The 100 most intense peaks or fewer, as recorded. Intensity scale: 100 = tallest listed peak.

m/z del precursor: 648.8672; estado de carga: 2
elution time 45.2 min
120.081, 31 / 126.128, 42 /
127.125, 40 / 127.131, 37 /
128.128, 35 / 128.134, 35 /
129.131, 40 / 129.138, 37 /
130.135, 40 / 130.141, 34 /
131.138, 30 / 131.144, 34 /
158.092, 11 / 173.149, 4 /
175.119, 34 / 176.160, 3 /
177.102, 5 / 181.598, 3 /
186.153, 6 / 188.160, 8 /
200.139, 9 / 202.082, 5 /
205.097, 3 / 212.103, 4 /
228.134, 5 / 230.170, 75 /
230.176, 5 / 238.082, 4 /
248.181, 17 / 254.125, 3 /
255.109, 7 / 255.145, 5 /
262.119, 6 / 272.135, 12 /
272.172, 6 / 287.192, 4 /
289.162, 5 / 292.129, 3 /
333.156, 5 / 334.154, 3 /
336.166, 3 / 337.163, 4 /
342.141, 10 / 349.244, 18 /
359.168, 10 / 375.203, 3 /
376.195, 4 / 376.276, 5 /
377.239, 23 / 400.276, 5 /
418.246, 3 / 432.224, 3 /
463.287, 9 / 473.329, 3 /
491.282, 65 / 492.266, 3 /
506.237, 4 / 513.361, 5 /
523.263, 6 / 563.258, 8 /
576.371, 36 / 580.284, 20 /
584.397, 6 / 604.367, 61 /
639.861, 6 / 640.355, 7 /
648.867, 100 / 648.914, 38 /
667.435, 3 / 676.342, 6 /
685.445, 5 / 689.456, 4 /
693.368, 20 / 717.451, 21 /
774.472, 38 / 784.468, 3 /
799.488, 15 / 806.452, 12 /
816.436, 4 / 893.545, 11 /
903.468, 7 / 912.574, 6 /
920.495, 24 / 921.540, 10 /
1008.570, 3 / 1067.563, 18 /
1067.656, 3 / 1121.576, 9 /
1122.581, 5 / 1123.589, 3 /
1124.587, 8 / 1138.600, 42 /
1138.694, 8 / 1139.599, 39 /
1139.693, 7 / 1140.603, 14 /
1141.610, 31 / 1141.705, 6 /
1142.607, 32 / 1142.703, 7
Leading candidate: [TMT6plex]-FNIIGFSNR
Match confidence: firm
Could also be: n/a
Error: +0.7 ppm | Intensity explained: 71% | Backbone bonds with an ion: 8 of 8 | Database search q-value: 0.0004 | Order not fixed by the main ion series: none
Fragment ions:
mz,ion
175.119,y1
289.162,y2
376.195,y3
523.263,y4
580.284,y5
693.368,y6
806.452,y7
920.495,y8
377.239,b1
491.282,b2
604.367,b3
717.451,b4
774.472,b5
921.540,b6
1008.570,b7
158.092,y1-NH3
272.135,y2-NH3
359.168,y3-NH3
506.237,y4-NH3
563.258,y5-NH3
676.342,y6-NH3
903.468,y8-NH3
349.244,a1
463.287,a2
576.371,a3
689.456,a4
893.545,a6
639.861,p-H2O 2+
640.355,p-NH3 2+
648.867,p 2+
177.102,internal-GF-CO
200.139,internal-NI-CO
202.082,internal-SN
205.097,internal-GF
228.134,internal-NI
292.129,internal-GFS
120.081,imm F
230.170,tag ion
126.128,tag reporter
127.125,tag reporter
127.131,tag reporter
128.128,tag reporter
128.134,tag reporter
129.131,tag reporter
129.138,tag reporter
130.135,tag reporter
130.141,tag reporter
131.138,tag reporter
131.144,tag reporter

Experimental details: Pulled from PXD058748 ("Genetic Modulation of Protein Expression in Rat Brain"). In terms of species, the sample is from Rattus norvegicus. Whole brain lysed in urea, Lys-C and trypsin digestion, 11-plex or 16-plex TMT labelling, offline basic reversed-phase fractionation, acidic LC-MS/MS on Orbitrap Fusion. Proteins were subjected to digestion with trypsin. These are HCD spectra acquired on Orbitrap Fusion.